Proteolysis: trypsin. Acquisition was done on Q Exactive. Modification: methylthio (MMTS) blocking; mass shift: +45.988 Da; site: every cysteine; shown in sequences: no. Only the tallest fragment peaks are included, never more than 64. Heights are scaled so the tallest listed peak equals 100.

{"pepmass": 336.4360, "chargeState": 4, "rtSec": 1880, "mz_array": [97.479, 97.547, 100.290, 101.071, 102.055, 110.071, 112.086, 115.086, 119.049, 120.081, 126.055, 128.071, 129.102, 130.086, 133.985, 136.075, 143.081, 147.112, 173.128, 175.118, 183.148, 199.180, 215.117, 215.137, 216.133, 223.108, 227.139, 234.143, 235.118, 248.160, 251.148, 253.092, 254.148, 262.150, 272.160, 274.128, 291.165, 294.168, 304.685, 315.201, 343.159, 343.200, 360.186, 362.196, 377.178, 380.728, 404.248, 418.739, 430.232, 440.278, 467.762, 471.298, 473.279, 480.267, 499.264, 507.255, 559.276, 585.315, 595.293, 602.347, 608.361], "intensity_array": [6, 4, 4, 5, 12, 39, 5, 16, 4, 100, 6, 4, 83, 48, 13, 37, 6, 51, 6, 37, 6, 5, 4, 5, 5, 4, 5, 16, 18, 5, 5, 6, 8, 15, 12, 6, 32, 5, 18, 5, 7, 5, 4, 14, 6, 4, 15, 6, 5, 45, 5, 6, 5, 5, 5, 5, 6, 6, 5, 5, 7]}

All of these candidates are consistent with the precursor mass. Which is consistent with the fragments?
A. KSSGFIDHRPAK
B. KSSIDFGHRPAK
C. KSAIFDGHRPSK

A.

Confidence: very high, 99%
Fragment matches:
mz,ion
147.112,y1
315.201,y3
471.298,y4
608.361,y5
304.685,y5 2+
362.196,y6 2+
418.739,y7 2+
216.133,b2
360.186,b4
507.255,b5
129.102,y1-H2O
130.086,y1-NH3
143.081,b3-H2O 2+
343.159,b4-NH3
110.071,imm. H
112.086,imm. R-NH3
120.081,imm. F